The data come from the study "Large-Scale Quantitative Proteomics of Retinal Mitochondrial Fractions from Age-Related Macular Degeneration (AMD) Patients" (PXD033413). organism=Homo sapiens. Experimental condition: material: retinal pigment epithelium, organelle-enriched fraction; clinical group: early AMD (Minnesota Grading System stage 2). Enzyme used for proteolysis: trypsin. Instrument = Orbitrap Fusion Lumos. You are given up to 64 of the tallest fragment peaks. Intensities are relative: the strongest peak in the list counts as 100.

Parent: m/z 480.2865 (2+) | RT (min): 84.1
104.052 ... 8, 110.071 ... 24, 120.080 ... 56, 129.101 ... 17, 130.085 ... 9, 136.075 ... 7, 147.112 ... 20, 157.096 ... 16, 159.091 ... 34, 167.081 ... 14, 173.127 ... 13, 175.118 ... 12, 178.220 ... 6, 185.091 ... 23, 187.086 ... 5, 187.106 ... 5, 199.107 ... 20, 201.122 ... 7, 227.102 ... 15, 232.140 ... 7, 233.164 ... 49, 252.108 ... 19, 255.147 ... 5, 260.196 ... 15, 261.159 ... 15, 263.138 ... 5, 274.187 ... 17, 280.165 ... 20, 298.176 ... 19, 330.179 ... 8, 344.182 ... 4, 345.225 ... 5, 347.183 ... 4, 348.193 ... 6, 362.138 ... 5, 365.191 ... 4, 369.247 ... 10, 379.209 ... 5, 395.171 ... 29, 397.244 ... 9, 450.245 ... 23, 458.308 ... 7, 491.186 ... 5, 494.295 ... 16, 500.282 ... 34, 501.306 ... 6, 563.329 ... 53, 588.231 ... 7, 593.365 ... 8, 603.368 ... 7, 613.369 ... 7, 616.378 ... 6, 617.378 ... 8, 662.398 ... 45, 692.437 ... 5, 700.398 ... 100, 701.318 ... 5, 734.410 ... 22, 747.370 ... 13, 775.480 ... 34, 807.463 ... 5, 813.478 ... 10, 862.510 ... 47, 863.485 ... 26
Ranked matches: {"PSLVIAFGR": "very strong, 99%"}
Modified residues: none; Chemical formula: C45H74N12O11; Calculated monoisotopic mass: 958.5600 Da; Bonds covered: 8 of 8; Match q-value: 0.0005; Source protein: Lysosome-associated membrane glycoprotein 1 (LAMP1, P11279); Position in protein: 88-96; Observed mass: 958.558 Da; Specificity: one end was not made by the enzyme; Residues the ladder does not order: none
Fragment annotation: {"imm. F": 120.080, "a2": 157.096, "b2-H2O": 167.081, "y1": 175.118, "b2": 185.091, "y2": 232.140, "b3-H2O": 280.165, "b3": 298.176, "a4": 369.247, "y3": 379.209, "b4": 397.244, "y4": 450.245, "y5": 563.329, "y6": 662.398, "y7": 775.480, "y8": 862.510}